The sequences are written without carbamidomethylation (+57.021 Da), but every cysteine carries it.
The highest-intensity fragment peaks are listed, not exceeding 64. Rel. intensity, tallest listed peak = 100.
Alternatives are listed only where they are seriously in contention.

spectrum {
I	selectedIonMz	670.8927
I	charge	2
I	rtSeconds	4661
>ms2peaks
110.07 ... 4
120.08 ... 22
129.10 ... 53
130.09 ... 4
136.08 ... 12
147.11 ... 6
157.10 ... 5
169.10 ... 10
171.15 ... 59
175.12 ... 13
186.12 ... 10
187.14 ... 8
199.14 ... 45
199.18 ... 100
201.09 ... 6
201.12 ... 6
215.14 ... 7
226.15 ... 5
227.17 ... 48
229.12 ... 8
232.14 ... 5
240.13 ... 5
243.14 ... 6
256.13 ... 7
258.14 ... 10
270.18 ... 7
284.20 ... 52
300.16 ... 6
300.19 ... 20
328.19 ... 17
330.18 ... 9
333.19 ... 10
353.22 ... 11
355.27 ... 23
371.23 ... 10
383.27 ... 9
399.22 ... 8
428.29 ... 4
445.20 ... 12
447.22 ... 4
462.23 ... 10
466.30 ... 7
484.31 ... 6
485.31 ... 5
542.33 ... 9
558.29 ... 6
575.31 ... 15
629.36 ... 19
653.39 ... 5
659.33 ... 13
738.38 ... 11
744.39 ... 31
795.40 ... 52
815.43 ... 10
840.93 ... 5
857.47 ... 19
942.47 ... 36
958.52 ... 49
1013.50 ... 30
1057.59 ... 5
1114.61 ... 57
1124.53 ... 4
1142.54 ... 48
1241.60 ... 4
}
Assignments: 300.19 y(3)+; 428.29 y(4)+; 485.31 y(5)+; 542.33 y(6)+; 629.36 y(7)+; 744.39 y(8)+; 857.47 y(9)+; 958.52 y(10)+; 1057.59 y(11)+; 1114.61 y(12)+; 227.17 b(2)+; 284.20 b(3)+; 383.27 b(4)+; 484.31 b(5)+; 466.30 b(5)-H2O+; 199.18 a(2)+; 355.27 a(4)+; 240.13 internal GVT-H2O; 243.14 internal GGK; 258.14 internal GVT; 270.18 internal IGV; 330.18 internal SGGK; 371.23 internal IGVT
Suggested sequence: IIGVTIDSGGKPAL - high
Precursor error: -0.2 ppm; Matched intensity: 45%; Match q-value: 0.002; Source protein: Glycine cleavage system P protein (AXG93_1062s1130, A0A176W5Y8); Species: Marchantia polymorpha; Specificity: one end was not made by the enzyme; Stretches of unproven order: P12-L14

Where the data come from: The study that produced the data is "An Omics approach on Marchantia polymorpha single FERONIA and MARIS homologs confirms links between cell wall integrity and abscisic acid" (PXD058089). The sample was sourced from Marchantia polymorpha. Sample details: run type: fraction series; material: thallus with rhizoids; pooled conditions: Tak-1, Tak-2, Mpfer-1, Mpmri-1; extract: strong cation exchange fractionation; fraction: SCX fraction 7. Proteins were digested with trypsin. Measured on Q Exactive Plus (HCD).